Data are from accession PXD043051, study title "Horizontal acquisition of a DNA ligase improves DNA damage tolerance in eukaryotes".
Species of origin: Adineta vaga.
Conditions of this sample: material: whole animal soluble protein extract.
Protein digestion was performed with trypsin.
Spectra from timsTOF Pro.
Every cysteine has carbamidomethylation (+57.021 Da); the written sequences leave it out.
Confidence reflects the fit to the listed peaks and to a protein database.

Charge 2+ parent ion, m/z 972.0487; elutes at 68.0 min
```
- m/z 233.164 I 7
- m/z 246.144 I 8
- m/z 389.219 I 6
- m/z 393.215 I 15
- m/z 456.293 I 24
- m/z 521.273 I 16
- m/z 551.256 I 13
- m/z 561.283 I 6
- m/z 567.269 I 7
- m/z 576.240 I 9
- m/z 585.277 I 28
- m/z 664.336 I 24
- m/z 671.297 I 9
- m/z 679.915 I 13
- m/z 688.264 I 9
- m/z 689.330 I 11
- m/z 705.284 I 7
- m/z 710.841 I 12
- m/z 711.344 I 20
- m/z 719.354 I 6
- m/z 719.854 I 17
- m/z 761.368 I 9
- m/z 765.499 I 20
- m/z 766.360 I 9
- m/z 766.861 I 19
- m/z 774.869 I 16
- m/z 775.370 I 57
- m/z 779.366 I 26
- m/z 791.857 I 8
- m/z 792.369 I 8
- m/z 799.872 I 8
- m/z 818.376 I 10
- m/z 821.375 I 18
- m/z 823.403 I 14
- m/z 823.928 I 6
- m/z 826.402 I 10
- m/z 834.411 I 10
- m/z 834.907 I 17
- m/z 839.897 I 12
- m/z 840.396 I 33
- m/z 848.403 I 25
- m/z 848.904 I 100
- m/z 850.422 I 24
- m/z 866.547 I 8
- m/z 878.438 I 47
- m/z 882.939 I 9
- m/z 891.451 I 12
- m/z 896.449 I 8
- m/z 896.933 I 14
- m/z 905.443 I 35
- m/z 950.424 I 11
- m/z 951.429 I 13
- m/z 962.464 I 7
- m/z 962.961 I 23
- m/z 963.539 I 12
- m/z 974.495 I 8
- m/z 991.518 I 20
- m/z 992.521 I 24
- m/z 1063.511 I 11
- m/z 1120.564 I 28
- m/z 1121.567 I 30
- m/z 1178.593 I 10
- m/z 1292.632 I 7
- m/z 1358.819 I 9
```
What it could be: {"HVFNSPPQGLTPLVPALR": 0.60}
Peak identities:
y4: 456.293
b5-H2O: 567.269
b5: 585.277
y13++: 679.915
b7-H2O: 761.368
y7: 765.499
y8: 866.547
p-NH3++: 963.539
b11: 1178.593
y13: 1358.819